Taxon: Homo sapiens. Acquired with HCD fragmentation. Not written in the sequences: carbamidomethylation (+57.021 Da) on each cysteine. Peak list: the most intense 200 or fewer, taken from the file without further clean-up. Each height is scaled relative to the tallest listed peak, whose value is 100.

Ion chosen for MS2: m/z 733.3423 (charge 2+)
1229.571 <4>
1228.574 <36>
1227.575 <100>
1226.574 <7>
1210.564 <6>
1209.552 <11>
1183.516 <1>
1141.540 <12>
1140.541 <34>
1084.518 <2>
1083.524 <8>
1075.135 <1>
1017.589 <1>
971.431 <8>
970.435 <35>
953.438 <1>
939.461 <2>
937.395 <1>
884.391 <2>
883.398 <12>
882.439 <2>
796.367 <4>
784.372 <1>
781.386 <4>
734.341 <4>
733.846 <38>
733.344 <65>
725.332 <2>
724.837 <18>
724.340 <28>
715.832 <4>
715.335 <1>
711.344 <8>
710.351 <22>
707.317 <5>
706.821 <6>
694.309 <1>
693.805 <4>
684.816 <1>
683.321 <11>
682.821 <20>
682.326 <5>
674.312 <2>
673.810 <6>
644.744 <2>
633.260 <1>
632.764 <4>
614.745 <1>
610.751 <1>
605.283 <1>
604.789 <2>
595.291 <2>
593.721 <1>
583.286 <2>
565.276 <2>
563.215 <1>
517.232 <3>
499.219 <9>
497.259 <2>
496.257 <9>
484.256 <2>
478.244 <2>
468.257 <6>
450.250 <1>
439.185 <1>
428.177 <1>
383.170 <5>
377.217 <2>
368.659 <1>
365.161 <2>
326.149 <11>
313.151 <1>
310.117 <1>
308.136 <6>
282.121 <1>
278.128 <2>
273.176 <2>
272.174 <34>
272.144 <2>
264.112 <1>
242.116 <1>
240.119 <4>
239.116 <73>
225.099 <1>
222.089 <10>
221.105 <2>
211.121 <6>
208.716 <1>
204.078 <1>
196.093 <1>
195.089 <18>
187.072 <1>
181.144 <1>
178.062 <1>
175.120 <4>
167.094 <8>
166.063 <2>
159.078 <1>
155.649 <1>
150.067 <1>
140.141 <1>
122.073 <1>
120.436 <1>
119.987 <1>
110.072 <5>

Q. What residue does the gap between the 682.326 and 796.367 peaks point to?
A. The gap comes to 114.041. The residue that fits is asparagine (N), residue mass 114.043.

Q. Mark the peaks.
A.
110.072: immonium H
175.120: y1
211.121: a2
221.105: b2-H2O
225.099: int(HS)
239.116: b2
240.119: b2 isotope
264.112: int(HSG-H2O)
282.121: int(HSG)
308.136: b3-H2O
326.149: b3
365.161: b4-H2O
377.217: y3
383.170: b4
478.244: b5-H2O
496.257: b5
497.259: b5 isotope
565.276: b6-H2O
583.286: b6
595.291: y5
605.283: y12-H2O^2+
673.810: y13-H2O^2+
674.312: y13-H2O^2+ isotope
682.326: y6
682.821: y13^2+
683.321: y13^2+ isotope
724.340: p-H2O^2+
724.837: p-H2O^2+ isotope
725.332: p-H2O^2+ 2nd isotope
733.344: p^2+
733.846: p^2+ isotope
734.341: p^2+ 2nd isotope
784.372: b8
796.367: y7
883.398: y8
970.435: y9
971.431: y9 isotope
1083.524: y10
1084.518: y10 isotope
1140.541: y11
1141.540: y11 isotope
1209.552: y12-H2O
1210.564: y12-H2O isotope
1227.575: y12
1228.574: y12 isotope
1229.571: y12 2nd isotope

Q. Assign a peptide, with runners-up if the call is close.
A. THSGLSSNSSMTTR
Estimated confidence: 0.99

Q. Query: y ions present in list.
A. y1, y3, y5, y6, y7, y8, y9, y10, y11, y12 and y13.